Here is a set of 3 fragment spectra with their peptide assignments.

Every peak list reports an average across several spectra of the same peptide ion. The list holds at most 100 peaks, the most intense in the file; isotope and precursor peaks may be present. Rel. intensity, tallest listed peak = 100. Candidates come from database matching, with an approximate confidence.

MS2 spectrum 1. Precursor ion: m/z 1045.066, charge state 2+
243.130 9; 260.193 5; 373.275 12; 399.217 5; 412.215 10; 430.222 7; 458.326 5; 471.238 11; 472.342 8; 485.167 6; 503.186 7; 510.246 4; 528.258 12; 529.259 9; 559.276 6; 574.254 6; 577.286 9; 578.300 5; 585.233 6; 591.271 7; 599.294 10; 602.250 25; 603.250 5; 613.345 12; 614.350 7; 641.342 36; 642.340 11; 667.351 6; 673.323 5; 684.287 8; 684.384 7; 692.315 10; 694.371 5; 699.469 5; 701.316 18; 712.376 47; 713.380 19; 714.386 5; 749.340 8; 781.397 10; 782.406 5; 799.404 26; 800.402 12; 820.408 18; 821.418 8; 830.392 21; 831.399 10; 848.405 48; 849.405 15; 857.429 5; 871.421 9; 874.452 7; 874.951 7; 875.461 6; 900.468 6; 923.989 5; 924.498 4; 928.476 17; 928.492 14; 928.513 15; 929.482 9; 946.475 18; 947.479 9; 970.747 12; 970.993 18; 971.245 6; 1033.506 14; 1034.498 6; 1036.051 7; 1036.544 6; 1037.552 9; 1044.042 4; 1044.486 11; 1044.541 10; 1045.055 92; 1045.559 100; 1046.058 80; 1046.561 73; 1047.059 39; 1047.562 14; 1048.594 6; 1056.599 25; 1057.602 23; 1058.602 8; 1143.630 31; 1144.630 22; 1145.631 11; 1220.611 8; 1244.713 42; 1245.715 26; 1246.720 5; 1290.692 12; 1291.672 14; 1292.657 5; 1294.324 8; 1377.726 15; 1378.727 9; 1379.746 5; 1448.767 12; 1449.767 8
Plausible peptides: {"LEVEGLASFSPMEQVVLLK": "high, 99%"}
Calculated monoisotopic mass: 2088.1177 Da
Explained intensity: 59%
Peak assignments:
| m/z | ion |
|---|---|
| 260.193 | y2+ |
| 373.275 | y3+ |
| 472.342 | y4+ |
| 699.469 | y6+ |
| 1056.599 | y9+ |
| 1143.630 | y10+ |
| 1290.692 | y11+ |
| 1377.726 | y12+ |
| 1448.767 | y13+ |
| 874.452 | y16++ |
| 923.989 | y17++ |
| 243.130 | b2+ |
| 471.238 | b4+ |
| 528.258 | b5+ |
| 641.342 | b6+ |
| 712.376 | b7+ |
| 799.404 | b8+ |
| 946.475 | b9+ |
| 1033.506 | b10+ |
| 510.246 | b5-H2O+ |
| 694.371 | b7-H2O+ |
| 781.397 | b8-H2O+ |
| 613.345 | a6+ |
| 684.384 | a7+ |
| 1036.051 | parent-H2O++ |
| 1045.055 | parent++ |
| 399.217 | int. VEGL |
| 614.350 | a6+ 13C |
| 642.340 | b6+ 13C |
| 713.380 | b7+ 13C |
| 714.386 | b7+ 13C2 |
| 782.406 | b8-H2O+ 13C |
| 800.402 | b8+ 13C |
| 874.951 | y16++ 13C |
| 875.461 | y16++ 13C2 |
| 924.498 | y17++ 13C |
| 947.479 | b9+ 13C |
| 1034.498 | b10+ 13C |
| 1036.544 | parent-H2O++ 13C |
| 1045.559 | parent++ 13C |
| 1046.058 | parent++ 13C2 |
| 1046.561 | parent++ 13C3 |
| 1057.602 | y9+ 13C |
| 1058.602 | y9+ 13C2 |
| 1144.630 | y10+ 13C |
| 1145.631 | y10+ 13C2 |
| 1378.727 | y12+ 13C |
| 1379.746 | y12+ 13C2 |
| 1449.767 | y13+ 13C |

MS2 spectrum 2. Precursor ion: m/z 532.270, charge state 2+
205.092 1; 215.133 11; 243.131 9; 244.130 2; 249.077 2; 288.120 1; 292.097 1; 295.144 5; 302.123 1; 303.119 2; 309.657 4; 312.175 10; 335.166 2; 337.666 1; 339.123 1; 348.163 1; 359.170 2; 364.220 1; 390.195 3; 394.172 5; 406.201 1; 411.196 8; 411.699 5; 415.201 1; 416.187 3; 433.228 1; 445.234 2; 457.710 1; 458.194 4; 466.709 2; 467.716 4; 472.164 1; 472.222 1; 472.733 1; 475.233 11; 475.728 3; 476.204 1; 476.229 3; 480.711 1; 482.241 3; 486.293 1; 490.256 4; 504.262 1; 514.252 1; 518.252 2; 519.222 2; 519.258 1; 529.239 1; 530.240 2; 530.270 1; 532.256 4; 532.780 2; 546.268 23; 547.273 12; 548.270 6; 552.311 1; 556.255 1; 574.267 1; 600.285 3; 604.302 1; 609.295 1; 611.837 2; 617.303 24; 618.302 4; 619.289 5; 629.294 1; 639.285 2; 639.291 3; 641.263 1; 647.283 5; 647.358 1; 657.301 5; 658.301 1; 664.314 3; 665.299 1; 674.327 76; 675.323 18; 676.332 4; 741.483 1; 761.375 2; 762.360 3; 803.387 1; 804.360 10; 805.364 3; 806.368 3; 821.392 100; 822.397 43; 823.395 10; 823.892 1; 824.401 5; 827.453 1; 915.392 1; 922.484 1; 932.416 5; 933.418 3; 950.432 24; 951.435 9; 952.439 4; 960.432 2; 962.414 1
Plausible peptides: {"LEFGAAYHR": "high, 99%"}
Calculated monoisotopic mass: 1062.5247 Da
Explained intensity: 82%
Peak assignments:
| m/z | ion |
|---|---|
| 312.175 | y2+ |
| 475.233 | y3+ |
| 546.268 | y4+ |
| 617.303 | y5+ |
| 674.327 | y6+ |
| 337.666 | y6++ |
| 821.392 | y7+ |
| 411.196 | y7++ |
| 950.432 | y8+ |
| 475.728 | y8++ |
| 243.131 | b2+ |
| 390.195 | b3+ |
| 518.252 | b5+ |
| 295.144 | y2-NH3+ |
| 529.239 | y4-NH3+ |
| 600.285 | y5-NH3+ |
| 657.301 | y6-NH3+ |
| 804.360 | y7-NH3+ |
| 932.416 | y8-H2O+ |
| 466.709 | y8-H2O++ |
| 215.133 | a2+ |
| 490.256 | a5+ |
| 532.256 | parent++ |
| 205.092 | int. FG |
| 244.130 | b2+ 13C |
| 411.699 | y7++ 13C |
| 476.229 | y8++ 13C |
| 519.258 | b5+ 13C |
| 547.273 | y4+ 13C |
| 548.270 | y4+ 13C2 |
| 618.302 | y5+ 13C |
| 658.301 | y6-NH3+ 13C |
| 675.323 | y6+ 13C |
| 676.332 | y6+ 13C2 |
| 805.364 | y7-NH3+ 13C |
| 822.397 | y7+ 13C |
| 823.395 | y7+ 13C2 |
| 824.401 | y7+ 13C3 |
| 933.418 | y8-H2O+ 13C |
| 951.435 | y8+ 13C |
| 952.439 | y8+ 13C2 |

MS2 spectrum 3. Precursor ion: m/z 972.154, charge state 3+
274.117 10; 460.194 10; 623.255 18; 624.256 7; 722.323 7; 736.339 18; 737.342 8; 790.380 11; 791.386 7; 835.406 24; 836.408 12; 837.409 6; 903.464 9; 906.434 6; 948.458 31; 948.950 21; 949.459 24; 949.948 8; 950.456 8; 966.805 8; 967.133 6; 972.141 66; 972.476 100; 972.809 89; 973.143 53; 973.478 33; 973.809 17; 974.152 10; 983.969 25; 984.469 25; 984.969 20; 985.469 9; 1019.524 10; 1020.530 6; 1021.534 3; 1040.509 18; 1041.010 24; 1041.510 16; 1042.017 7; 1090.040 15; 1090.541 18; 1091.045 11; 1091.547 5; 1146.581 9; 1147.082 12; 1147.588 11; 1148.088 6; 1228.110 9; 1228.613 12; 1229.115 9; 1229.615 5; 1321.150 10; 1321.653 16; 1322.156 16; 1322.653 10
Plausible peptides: {"IC(cam)WYLVLAPHDPMQSSLLNATLEDK": "fairly high, 90%"}
Calculated monoisotopic mass: 2913.4405 Da
Explained intensity: 81%
Peak assignments:
| m/z | ion |
|---|---|
| 790.380 | y7+ |
| 903.464 | y8+ |
| 983.969 | y18++ |
| 1040.509 | y19++ |
| 1090.040 | y20++ |
| 1146.581 | y21++ |
| 1228.110 | y22++ |
| 1321.150 | y23++ |
| 274.117 | b2+ |
| 460.194 | b3+ |
| 623.255 | b4+ |
| 736.339 | b5+ |
| 835.406 | b6+ |
| 1019.524 | b8+ |
| 972.141 | parent+++ |
| 624.256 | b4+ 13C |
| 737.342 | b5+ 13C |
| 791.386 | y7+ 13C |
| 836.408 | b6+ 13C |
| 837.409 | b6+ 13C2 |
| 972.476 | parent+++ 13C |
| 972.809 | parent+++ 13C2 |
| 973.143 | parent+++ 13C3 |
| 984.469 | y18++ 13C |
| 984.969 | y18++ 13C2 |
| 985.469 | y18++ 13C3 |
| 1020.530 | b8+ 13C |
| 1021.534 | b8+ 13C2 |
| 1041.010 | y19++ 13C |
| 1041.510 | y19++ 13C2 |
| 1042.017 | y19++ 13C3 |
| 1090.541 | y20++ 13C |
| 1091.045 | y20++ 13C2 |
| 1091.547 | y20++ 13C3 |
| 1147.082 | y21++ 13C |
| 1147.588 | y21++ 13C2 |
| 1148.088 | y21++ 13C3 |
| 1228.613 | y22++ 13C |
| 1229.115 | y22++ 13C2 |
| 1229.615 | y22++ 13C3 |
| 1321.653 | y23++ 13C |
| 1322.156 | y23++ 13C2 |
| 1322.653 | y23++ 13C3 |

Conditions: The sample was taken from Zea mays. Peptides were fragmented with CID.